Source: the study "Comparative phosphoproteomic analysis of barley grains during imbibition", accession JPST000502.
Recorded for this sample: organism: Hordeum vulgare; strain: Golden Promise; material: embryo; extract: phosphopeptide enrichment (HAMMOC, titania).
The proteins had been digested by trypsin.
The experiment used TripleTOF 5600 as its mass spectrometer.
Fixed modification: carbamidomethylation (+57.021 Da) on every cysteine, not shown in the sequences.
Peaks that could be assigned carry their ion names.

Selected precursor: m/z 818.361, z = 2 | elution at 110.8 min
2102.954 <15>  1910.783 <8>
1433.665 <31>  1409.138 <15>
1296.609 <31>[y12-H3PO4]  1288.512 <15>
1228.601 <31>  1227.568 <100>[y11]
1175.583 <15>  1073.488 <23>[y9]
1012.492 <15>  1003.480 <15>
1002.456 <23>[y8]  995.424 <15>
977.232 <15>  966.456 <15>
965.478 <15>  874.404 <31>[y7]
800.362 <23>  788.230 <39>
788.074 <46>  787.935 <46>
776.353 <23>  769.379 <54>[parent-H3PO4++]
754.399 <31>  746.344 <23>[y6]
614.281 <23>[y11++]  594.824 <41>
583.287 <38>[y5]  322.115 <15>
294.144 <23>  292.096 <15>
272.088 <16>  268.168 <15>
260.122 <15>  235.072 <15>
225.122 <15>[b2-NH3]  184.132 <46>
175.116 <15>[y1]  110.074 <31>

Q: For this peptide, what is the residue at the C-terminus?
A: The residue is arginine (R).

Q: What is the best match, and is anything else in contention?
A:
1. LQS[+79.9663]PGAQQYYGTSR (99%)